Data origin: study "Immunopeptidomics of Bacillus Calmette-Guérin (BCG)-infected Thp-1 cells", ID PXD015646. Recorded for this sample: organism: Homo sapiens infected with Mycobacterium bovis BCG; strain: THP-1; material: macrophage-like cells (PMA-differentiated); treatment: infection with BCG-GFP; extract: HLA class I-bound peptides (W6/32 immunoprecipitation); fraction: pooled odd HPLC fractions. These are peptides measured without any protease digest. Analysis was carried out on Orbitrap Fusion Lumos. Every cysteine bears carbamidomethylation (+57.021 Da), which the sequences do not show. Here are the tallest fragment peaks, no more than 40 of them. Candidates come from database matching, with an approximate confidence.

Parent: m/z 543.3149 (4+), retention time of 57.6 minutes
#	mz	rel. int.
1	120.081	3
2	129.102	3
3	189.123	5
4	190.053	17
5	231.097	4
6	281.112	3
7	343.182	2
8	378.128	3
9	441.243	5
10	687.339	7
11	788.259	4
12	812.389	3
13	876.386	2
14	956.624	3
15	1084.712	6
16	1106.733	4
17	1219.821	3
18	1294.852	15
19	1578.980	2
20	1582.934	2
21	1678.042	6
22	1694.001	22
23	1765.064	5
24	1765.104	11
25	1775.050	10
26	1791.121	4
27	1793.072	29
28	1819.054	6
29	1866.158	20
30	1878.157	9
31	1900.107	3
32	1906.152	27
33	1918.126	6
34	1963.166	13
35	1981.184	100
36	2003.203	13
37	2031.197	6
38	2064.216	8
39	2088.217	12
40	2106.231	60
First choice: [Acetyl]-M[Oxidation]DTSRVQPIKLARVTKVLG
Certainty: good, 90%
Lower-ranked matches: none
Chemical formula: C94H168N28O28S; Bonds covered: 7 of 18; Protein match: Small ribosomal subunit protein eS28 (RPS28, P62857); Measured neutral mass: 2169.230 Da; Order not shown by the fragments: S4-Q7, P8-I9, L11-V17, L18-G19
Peak annotations: 189.123 = y2 +LG | 956.624 = y9 | 1084.712 = y10 +K | 1294.852 = y12 +PI | 1765.104 = y16 | 1866.158 = y17 +T | 1981.184 = y18 +D | 190.053 = b1 +[Acetyl]-M[Oxidation] | 876.386 = b7 | 1963.166 = y18-H2O | 812.389 = b7-CH4SO | 1819.054 = b16-CH4SO | 1918.126 = b17-CH4SO | 2031.197 = b18-CH4SO | 378.128 = a3